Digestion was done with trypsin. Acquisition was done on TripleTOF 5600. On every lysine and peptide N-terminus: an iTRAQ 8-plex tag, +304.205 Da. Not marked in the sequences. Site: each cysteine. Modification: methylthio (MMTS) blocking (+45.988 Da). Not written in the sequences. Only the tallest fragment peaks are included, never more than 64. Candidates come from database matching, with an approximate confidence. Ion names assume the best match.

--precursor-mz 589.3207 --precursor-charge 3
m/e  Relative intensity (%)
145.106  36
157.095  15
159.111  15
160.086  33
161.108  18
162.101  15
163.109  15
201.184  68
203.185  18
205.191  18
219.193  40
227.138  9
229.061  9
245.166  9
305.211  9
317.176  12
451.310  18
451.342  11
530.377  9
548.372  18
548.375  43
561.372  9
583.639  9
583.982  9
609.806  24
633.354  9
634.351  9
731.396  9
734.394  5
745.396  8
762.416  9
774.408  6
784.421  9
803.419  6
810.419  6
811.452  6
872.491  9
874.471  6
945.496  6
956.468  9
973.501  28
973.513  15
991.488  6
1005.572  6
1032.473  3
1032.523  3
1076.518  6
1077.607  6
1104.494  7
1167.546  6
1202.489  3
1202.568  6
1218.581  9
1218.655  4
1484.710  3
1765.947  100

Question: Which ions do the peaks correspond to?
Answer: 305.21 is cleaved tag, 451.31 is y1, 548.37 is y2, 583.64 is p-NH3³⁺, 609.81 is b8²⁺, 633.35 is b3, 762.42 is b4, 956.47 is b6-NH3, 973.50 is b6, 1218.58 is b8, 1765.95 is p

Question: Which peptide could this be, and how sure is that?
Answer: GRDEPNMNPK 99%

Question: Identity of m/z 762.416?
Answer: m/z 762.416: b4, the first 4 residues (GRDE), charge 1+.

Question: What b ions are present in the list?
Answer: b3, b4, b6 and b8.

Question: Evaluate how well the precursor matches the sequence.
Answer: theoretical_mz=589.3207; error=0.0 ppm.